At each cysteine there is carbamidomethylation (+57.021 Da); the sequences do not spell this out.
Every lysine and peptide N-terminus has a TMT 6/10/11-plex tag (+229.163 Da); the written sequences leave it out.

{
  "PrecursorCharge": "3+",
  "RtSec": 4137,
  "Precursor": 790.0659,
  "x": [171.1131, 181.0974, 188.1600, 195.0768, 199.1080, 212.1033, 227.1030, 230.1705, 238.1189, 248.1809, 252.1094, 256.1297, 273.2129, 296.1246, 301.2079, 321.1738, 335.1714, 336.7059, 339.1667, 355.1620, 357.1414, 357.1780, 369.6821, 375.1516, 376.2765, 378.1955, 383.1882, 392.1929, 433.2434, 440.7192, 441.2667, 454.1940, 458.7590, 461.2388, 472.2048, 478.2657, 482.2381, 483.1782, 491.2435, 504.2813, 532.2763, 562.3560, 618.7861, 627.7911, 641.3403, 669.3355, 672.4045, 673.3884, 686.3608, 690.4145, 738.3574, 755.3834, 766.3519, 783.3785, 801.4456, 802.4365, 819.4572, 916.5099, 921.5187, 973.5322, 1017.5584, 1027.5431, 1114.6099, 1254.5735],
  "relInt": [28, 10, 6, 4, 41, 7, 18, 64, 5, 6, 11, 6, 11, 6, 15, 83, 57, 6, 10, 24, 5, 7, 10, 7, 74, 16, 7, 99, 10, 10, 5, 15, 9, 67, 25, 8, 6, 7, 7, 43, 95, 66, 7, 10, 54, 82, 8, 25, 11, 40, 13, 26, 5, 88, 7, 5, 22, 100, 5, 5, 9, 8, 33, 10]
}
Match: ACAHNPTGTDPTPEQWK
Reliability: 99%
Competing matches: none
PTMs: only the fixed ones; Calculated mass: 2367.1683 Da; Matched intensity: 86%; Bond coverage: 14 of 16; Organism: Mus musculus; Cleavage: one end was not made by the enzyme
Marked peaks:
916.51,y5
392.19,b5²⁺
532.28,b3
783.38,b5
669.34,b4
376.28,y1
461.24,b2
562.36,y2
230.17,cleaved tag
335.17,b4²⁺
641.34,a4
504.28,a3
199.11,int PT
690.41,y3
1114.61,y7
171.11,int PT-CO
755.38,a5
472.20,int PTGTD
673.39,y3-NH3
355.16,int PEQ
819.46,y4
227.10,int PE
301.21,b1
252.11,int HN
273.21,a1
440.72,b6²⁺
433.24,a2
627.79,b10²⁺
1254.57,b10
181.10,int PT-H2O
458.76,y5²⁺
1017.56,y6
672.40,y3-H2O
801.45,y4-H2O
212.10,int NP
491.24,b7²⁺
483.18,int CAHN
375.15,int TGTD
383.19,b5-H2O²⁺
618.79,b10-H2O²⁺
357.18,int PTGT
256.13,int PTG
482.24,b7-H2O²⁺
238.12,int PTG-H2O
766.35,b5-NH3
802.44,y4-NH3

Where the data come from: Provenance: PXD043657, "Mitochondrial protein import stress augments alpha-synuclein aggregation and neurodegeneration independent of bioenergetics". The biological source of the sample is Mus musculus. Conditions of this sample: material: spinal cord, Triton X-100 insoluble fraction; extract: 0.5% Triton X-100 insoluble fraction. The enzyme used for digestion was trypsin. MS used: Orbitrap Fusion Lumos.